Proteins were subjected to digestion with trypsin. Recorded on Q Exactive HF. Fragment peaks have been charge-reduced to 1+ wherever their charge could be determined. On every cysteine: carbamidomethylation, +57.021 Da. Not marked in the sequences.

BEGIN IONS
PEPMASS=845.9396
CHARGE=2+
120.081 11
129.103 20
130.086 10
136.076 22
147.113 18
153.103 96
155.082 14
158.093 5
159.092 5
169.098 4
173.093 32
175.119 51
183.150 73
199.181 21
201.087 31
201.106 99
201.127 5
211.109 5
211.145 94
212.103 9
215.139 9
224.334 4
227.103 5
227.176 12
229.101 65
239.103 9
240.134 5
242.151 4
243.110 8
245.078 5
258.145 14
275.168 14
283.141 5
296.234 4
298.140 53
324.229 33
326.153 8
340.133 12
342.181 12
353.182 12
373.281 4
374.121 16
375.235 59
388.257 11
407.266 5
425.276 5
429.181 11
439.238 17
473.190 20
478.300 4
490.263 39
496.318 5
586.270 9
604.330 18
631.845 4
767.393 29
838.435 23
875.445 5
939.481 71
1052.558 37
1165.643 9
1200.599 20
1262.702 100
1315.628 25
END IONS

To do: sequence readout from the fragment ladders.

Precursor at m/z 845.9396 and 2+, hence neutral mass 1689.865 Da.

For the y series, read from the C-terminus and start from water plus a proton (19.018):
y1 147.113: +128.095 = K
y2 275.168: +128.055 = Q
y3 388.257: +113.089 = L/I
y5 604.330: +216.073 = possibly D + T, or E + S (order not shown)
y6 767.393: +163.063 = Y
y7 838.435: +71.042 = A
y8 939.481: +101.046 = T
y9 1052.558: +113.077 = L/I
y10 1165.643: +113.085 = L/I
y11 1262.702: +97.059 = P
Beyond the last y ion, up to the whole peptide (MH+): 428.17 = a gap, not read here

Reading from the N-terminal end, the b series starts at a proton (1.007):
b2 201.087: +200.080 = possibly A + E (order not shown)
b3 298.140: +97.053 = P
b4 429.181: +131.041 = M

Reading, N- to C-terminus: <gap 200.080>PMPLLTAY<gap 216.073>LQK (unresolved stretches are given as masses). L stands for leucine or isoleucine, which have the same mass.

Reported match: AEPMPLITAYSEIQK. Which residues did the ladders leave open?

AE weighs 200.080, for the gap of 200.080.
SE weighs 216.075, for the gap of 216.073.
Total: 1689.865 Da calculated, 1689.865 Da from the precursor.

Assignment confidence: 0.99
Fragment matches:
| m/z | ion |
|---|---|
| 129.103 | y1-H2O |
| 130.086 | y1-NH3 |
| 136.076 | imm(Y) |
| 147.113 | y1 |
| 173.093 | a2 |
| 201.087 | b2 |
| 258.145 | y2-NH3 |
| 275.168 | y2 |
| 298.140 | b3 |
| 324.229 | internal PLI |
| 326.153 | internal PMP |
| 388.257 | y3 |
| 425.276 | internal PLIT |
| 429.181 | b4 |
| 439.238 | internal PMPL |
| 604.330 | y5 |
| 631.845 | y11^2 |
| 767.393 | y6 |
| 838.435 | y7 |
| 939.481 | y8 |
| 1052.558 | y9 |
| 1165.643 | y10 |
| 1262.702 | y11 |